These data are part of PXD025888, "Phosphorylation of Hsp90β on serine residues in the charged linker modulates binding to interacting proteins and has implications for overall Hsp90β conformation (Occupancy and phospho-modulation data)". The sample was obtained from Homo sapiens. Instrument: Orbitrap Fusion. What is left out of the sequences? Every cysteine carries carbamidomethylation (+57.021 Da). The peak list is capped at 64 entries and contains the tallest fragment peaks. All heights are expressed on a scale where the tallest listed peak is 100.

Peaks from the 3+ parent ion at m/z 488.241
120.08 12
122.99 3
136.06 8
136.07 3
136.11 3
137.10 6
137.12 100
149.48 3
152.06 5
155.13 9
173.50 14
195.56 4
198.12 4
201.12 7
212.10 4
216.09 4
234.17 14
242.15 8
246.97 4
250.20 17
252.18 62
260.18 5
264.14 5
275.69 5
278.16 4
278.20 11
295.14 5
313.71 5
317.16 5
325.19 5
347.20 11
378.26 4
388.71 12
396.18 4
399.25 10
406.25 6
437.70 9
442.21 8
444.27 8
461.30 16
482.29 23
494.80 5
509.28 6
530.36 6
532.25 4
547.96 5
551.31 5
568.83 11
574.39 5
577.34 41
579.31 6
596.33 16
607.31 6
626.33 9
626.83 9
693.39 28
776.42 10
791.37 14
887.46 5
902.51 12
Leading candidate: IK(+8.01)LQT(+79.97)PNT(+79.97)FPK(+8.01) [firm, 99%]
Modifications: a heavy SILAC label on K2, phosphorylation on T5, phosphorylation on T8 and a heavy SILAC label on K11
Molecular formula: C48[13C]12H101N11[15N]4O22P2
Calculated monoisotopic mass: 1461.7005 Da
Matched intensity: 54%
Backbone bonds with an ion: 5 of 10
Protein match: Nucleolar and coiled-body phosphoprotein 1 (NOLC1, Q14978)
Residues: 603-613
Measured neutral mass: 1461.701 Da
Residues the ladder does not order: I1-K2, L3-T5, P6-T8
What each peak is: imm(F) (120.08), y1-H2O (137.12), y1 (155.13), y2-H2O (234.17), b2 (250.20), y2 (252.18), y6-H3PO4^2 (347.20), int. K(+8.01)LQ (378.26), y6^2 (396.18), y3 (399.25), y7-H3PO4^2 (437.70), y4-H3PO4 (482.29), b5-H3PO4 (574.39), y5-H3PO4 (596.33), y10-H3PO4^2 (626.33), y10-H3PO4^2 isotope (626.83), y6-H3PO4 (693.39), y6 (791.37)